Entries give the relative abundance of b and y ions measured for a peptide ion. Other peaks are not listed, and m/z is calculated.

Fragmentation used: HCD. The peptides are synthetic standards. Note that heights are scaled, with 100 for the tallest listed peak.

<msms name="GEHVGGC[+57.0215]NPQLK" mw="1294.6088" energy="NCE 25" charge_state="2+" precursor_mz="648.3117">
<mzs>147.113 260.197 324.130 388.255 423.199 454.688 480.220 485.308 518.717 537.242 555.280 575.259 599.351 619.801 697.272 759.382 811.315 816.403 873.425 972.493 1036.427 1149.511</mzs>
<intensities>9 9 58 2 47 2 11 10 6 3 80 8 2 4 4 6 12 15 100 35 9 10</intensities>
<assignment>"y1" "y2" "b3" "y3" "b4" "b9(2+)" "b5" "y4" "b10(2+)" "b6" "y10(2+)" "b11(2+)" "y5" "y11(2+)" "b7" "y6" "b8" "y7" "y8" "y9" "b10" "b11"</assignment>
</msms>

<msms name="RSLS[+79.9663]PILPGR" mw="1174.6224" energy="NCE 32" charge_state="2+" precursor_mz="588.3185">
<mzs>175.119 244.140 329.193 357.224 442.277 555.361 652.414 734.360 847.444 1001.518</mzs>
<intensities>17 5 33 6 13 2 100 7 12 2</intensities>
<assignment>"y1" "b2" "y3" "b3" "y4" "y5" "y6" "b6" "b7" "b9"</assignment>
</msms>

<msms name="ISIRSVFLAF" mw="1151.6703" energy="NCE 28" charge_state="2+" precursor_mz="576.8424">
<mzs>166.086 201.123 237.123 328.708 350.207 402.242 458.784 470.309 494.303 497.276 656.409 803.477 839.477 916.561 952.561 987.599 1039.594</mzs>
<intensities>100 3 81 1 5 21 16 3 8 2 11 61 1 82 3 54 3</intensities>
<assignment>"y1" "b2" "y2" "b6(2+)" "y3" "b7(2+)" "b8(2+)" "b4" "b9(2+)" "y4" "b6" "b7" "y7" "b8" "y8" "b9" "y9"</assignment>
</msms>

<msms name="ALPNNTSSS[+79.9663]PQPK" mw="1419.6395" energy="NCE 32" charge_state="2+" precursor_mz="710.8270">
<mzs>147.113 185.128 244.166 372.224 469.277 618.766 675.308 723.307 810.339 911.387 1025.430 1139.473 1236.526</mzs>
<intensities>13 9 92 2 76 100 3 11 33 20 31 26 15</intensities>
<assignment>"y1" "b2" "y2" "y3" "y4" "y11(2+)" "y12(2+)" "y6" "y7" "y8" "y9" "y10" "y11"</assignment>
</msms>

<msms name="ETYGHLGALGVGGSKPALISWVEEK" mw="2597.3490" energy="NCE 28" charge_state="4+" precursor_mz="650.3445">
<mzs>147.113 203.103 231.098 276.155 345.676 389.193 405.198 445.735 500.248 504.266 578.293 586.322 588.241 633.351 690.346 693.885 714.367 716.732 722.396 735.739 750.906 758.347 762.894 777.378 790.094 798.412 800.441 828.951 854.954 885.493 890.462 942.468 949.523 999.489 1003.546 1074.583 1097.586 1098.558 1171.636</mzs>
<intensities>6 4 3 9 2 5 8 2 5 18 1 5 2 1 15 1 1 2 10 2 100 2 2 49 7 3 12 34 7 4 10 9 4 19 2 2 2 3 24</intensities>
<assignment>"y1" "y3(2+)" "b2" "y2" "y5(2+)" "y6(2+)" "y3" "y7(2+)" "b10(2+)" "y4" "b12(2+)" "y10(2+)" "b5" "y19(3+)" "y5" "y12(2+)" "b15(2+)" "y21(3+)" "y13(2+)" "y22(3+)" "y14(2+)" "b7" "b16(2+)" "y6" "y23(3+)" "b17(2+)" "y15(2+)" "y16(2+)" "b18(2+)" "y17(2+)" "y7" "b9" "y19(2+)" "b10" "y8" "y9" "b22(2+)" "b11" "y10"</assignment>
</msms>

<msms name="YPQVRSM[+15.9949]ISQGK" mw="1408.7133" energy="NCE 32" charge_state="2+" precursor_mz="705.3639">
<mzs>147.113 204.134 261.123 332.193 389.182 419.225 439.713 488.250 496.255 532.309 539.771 575.306 603.800 623.832 632.311 644.352 731.383 766.376 878.419 922.477 991.503 1021.546 1078.535 1149.604 1206.594 1263.615</mzs>
<intensities>37 95 19 22 14 56 7 8 7 7 4 15 54 100 8 13 6 5 10 9 18 8 25 15 23 16</intensities>
<assignment>"y1" "y2" "b2" "y3" "b3" "y4" "b7(2+)" "b4" "b8(2+)" "y5" "b9(2+)" "y10(2+)" "b10(2+)" "y11(2+)" "b11(2+)" "b5" "b6" "y7" "b7" "y8" "b8" "y9" "b9" "y10" "b10" "b11"</assignment>
</msms>